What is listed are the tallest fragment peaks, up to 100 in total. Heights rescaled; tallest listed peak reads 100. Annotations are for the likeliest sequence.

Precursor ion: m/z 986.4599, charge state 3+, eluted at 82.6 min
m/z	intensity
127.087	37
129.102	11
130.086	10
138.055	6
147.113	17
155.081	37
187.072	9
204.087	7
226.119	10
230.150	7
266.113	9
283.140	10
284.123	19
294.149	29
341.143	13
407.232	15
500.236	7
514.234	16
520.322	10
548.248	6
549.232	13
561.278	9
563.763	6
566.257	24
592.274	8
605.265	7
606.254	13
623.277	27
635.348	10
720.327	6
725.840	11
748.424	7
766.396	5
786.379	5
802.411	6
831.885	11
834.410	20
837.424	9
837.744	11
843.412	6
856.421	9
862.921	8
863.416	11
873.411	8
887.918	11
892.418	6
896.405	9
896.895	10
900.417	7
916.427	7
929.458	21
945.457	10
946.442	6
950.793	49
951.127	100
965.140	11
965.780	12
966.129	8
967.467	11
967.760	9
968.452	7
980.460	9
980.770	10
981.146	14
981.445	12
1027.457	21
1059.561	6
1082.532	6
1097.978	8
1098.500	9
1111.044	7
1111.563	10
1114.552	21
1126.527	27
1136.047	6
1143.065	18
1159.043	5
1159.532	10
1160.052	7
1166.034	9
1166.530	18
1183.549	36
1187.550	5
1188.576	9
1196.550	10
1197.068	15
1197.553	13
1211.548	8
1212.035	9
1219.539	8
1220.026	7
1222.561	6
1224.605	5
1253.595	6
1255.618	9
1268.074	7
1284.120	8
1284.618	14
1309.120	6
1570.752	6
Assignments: no ion series assigned
Proposed peptide: not identified

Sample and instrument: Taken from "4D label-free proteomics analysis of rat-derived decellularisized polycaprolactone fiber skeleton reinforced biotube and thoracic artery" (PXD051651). Source species: Rattus norvegicus. Decellularized scaffolds trypsin-digested; peptides separated on EASY-nLC 1000 nano-UHPLC, NSI ionization, analysed label-free (4D) on Orbitrap Exploris 480. Sample details: material: decellularized polycaprolactone fiber reinforced biotube. enzyme=trypsin. Note that fragmentation was by HCD.